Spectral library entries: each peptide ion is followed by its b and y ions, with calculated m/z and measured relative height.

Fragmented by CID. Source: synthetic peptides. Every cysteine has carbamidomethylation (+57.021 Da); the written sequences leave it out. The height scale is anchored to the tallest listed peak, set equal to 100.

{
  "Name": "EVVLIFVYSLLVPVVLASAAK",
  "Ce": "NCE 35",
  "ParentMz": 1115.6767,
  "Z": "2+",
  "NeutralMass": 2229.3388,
  "peakList": [[554.355,1,"b_5"],[560.340,3,"y_6"],[701.423,2,"b_6"],[758.477,2,"y_8"],[800.492,4,"b_7"],[839.003,2,"y_16 2+"],[855.530,66,"y_9"],[952.087,1,"y_18 2+"],[954.598,100,"y_10"],[963.555,8,"b_8"],[1001.621,1,"y_19 2+"],[1050.587,11,"b_9"],[1051.155,14,"y_20 2+"],[1067.682,54,"y_11"],[1163.671,13,"b_10"],[1180.766,9,"y_12"],[1267.798,10,"y_13"],[1276.755,79,"b_11"],[1375.824,43,"b_12"],[1430.862,8,"y_14"],[1529.930,3,"y_15"],[1676.999,3,"y_16"]]
}

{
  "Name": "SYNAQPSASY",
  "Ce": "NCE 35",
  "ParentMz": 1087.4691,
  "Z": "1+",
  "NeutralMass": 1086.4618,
  "peakList": [[436.183,5,"b_4"],[524.235,100,"y_5"],[564.241,11,"b_5"],[652.294,8,"y_6"],[661.294,2,"b_6"],[723.331,3,"y_7"],[748.326,3,"b_7"],[819.363,28,"b_8"],[837.374,6,"y_8"],[906.395,25,"b_9"]]
}

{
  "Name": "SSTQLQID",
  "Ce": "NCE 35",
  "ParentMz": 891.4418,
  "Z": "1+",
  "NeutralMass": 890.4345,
  "peakList": [[375.187,3,"y_3"],[404.178,2,"b_4"],[488.271,4,"y_4"],[517.262,13,"b_5"],[616.330,3,"y_5"],[645.320,30,"b_6"],[717.378,6,"y_6"],[758.404,100,"b_7"],[804.410,5,"y_7"]]
}

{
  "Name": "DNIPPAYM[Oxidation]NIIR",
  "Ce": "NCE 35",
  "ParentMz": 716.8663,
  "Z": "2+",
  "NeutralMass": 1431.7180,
  "peakList": [[230.077,2,"b_2"],[343.161,3,"b_3"],[545.789,100,"y_9 2+"],[602.331,4,"y_10 2+"],[608.304,1,"b_6"],[825.429,2,"y_6"],[993.519,3,"y_8"],[1090.571,16,"y_9"]]
}

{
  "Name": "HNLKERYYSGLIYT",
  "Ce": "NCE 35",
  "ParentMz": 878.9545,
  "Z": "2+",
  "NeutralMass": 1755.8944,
  "peakList": [[252.109,1,"b_2"],[365.193,1,"b_3"],[624.810,2,"b_10 2+"],[681.352,33,"b_11 2+"],[737.894,98,"b_12 2+"],[778.432,2,"b_6"],[810.425,12,"y_13 2+"],[819.425,100,"b_13 2+"],[941.495,2,"b_7"],[1104.558,6,"b_8"],[1135.578,3,"y_9"],[1191.591,2,"b_9"],[1248.612,1,"b_10"],[1264.621,3,"y_10"],[1361.696,5,"b_11"],[1392.716,2,"y_11"],[1474.780,3,"b_12"],[1505.800,4,"y_12"]]
}

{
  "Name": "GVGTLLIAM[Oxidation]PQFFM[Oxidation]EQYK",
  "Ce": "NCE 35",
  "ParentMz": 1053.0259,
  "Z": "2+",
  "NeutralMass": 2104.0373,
  "peakList": [[428.250,1,"b_5"],[438.235,2,"y_3"],[541.334,3,"b_6"],[567.277,5,"y_4"],[617.284,1,"y_9 2+"],[654.419,7,"b_7"],[690.802,2,"y_10 2+"],[714.313,8,"y_5"],[725.456,6,"b_8"],[726.320,2,"y_11 2+"],[782.862,2,"y_12 2+"],[839.404,5,"y_13 2+"],[861.381,8,"y_6"],[872.491,20,"b_9"],[895.946,4,"y_14 2+"],[946.470,1,"y_15 2+"],[969.544,1,"b_10"],[974.981,2,"y_16 2+"],[1008.450,12,"y_7"],[1024.515,18,"y_17 2+"],[1097.602,3,"b_11"],[1136.508,2,"y_8"],[1233.561,100,"y_9"],[1244.671,4,"b_12"],[1380.596,34,"y_10"],[1391.739,6,"b_13"],[1451.633,49,"y_11"],[1538.775,3,"b_14"],[1564.717,20,"y_12"],[1667.817,1,"b_15"],[1677.802,6,"y_13"],[1795.876,2,"b_16"],[1958.939,2,"b_17"]]
}

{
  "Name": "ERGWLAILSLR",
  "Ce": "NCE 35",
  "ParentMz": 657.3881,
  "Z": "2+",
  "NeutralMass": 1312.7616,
  "peakList": [[286.151,5,"b_2"],[288.203,1,"y_2"],[343.172,1,"b_3"],[357.190,1,"b_6 2+"],[375.235,4,"y_3"],[470.274,1,"b_8 2+"],[488.319,9,"y_4"],[513.790,2,"b_9 2+"],[529.252,2,"b_4"],[570.332,5,"b_10 2+"],[592.867,100,"y_10 2+"],[601.403,15,"y_5"],[642.336,3,"b_5"],[672.440,10,"y_6"],[713.373,3,"b_6"],[785.524,10,"y_7"],[826.457,7,"b_7"],[939.541,9,"b_8"],[971.604,4,"y_8"],[1026.573,4,"b_9"],[1028.625,19,"y_9"],[1139.657,7,"b_10"]]
}

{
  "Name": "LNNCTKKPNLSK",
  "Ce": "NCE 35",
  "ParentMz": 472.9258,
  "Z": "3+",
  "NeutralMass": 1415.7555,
  "peakList": [[147.113,2,"y_1"],[228.134,10,"b_2"],[234.145,2,"y_2"],[279.666,6,"y_5 2+"],[342.177,2,"b_3"],[343.713,4,"y_6 2+"],[347.229,2,"y_3"],[407.761,3,"y_7 2+"],[430.226,12,"b_7 2+"],[458.285,8,"y_8 2+"],[461.272,30,"y_4"],[502.208,2,"b_4"],[535.774,4,"b_9 2+"],[538.300,11,"y_9 2+"],[558.325,25,"y_5"],[592.316,4,"b_10 2+"],[595.322,94,"y_10 2+"],[603.255,1,"b_5"],[635.832,16,"b_11 2+"],[652.343,100,"y_11 2+"],[686.420,4,"y_6"],[731.350,2,"b_6"],[859.445,2,"b_7"]]
}

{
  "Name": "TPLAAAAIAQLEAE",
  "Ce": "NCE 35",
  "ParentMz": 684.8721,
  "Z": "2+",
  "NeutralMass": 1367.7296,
  "peakList": [[219.098,14,"y_2"],[312.192,6,"b_3"],[348.140,9,"y_3"],[383.229,6,"b_4"],[454.266,10,"b_5"],[461.224,20,"y_4"],[525.303,16,"b_6"],[589.283,23,"y_5"],[596.340,36,"b_7"],[660.320,80,"y_6"],[709.424,100,"b_8"],[773.404,24,"y_7"],[780.461,29,"b_9"],[844.441,14,"y_8"],[908.520,50,"b_10"],[915.478,11,"y_9"],[986.515,7,"y_10"],[1021.604,33,"b_11"],[1057.552,6,"y_11"],[1150.647,64,"b_12"],[1221.684,19,"b_13"]]
}

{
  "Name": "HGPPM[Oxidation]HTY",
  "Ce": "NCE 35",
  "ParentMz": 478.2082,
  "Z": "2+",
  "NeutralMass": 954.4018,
  "peakList": [[182.081,6,"y_1"],[195.088,29,"b_2"],[268.618,3,"b_5 2+"],[283.129,30,"y_2"],[284.115,8,"y_4 2+"],[332.642,6,"y_5 2+"],[337.147,29,"b_6 2+"],[381.168,7,"y_6 2+"],[387.671,100,"b_7 2+"],[409.679,12,"y_7 2+"],[420.188,8,"y_3"],[536.229,11,"b_5"],[664.276,4,"y_5"],[673.287,31,"b_6"],[761.329,36,"y_6"],[818.350,16,"y_7"]]
}

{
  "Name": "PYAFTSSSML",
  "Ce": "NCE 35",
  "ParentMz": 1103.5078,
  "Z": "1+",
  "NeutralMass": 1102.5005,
  "peakList": [[332.160,18,"b_3"],[437.206,3,"y_4"],[479.229,21,"b_4"],[524.238,6,"y_5"],[580.277,33,"b_5"],[625.286,19,"y_6"],[667.309,34,"b_6"],[754.341,30,"b_7"],[772.355,27,"y_7"],[841.373,43,"b_8"],[843.392,16,"y_8"],[972.413,100,"b_9"],[1006.455,1,"y_9"]]
}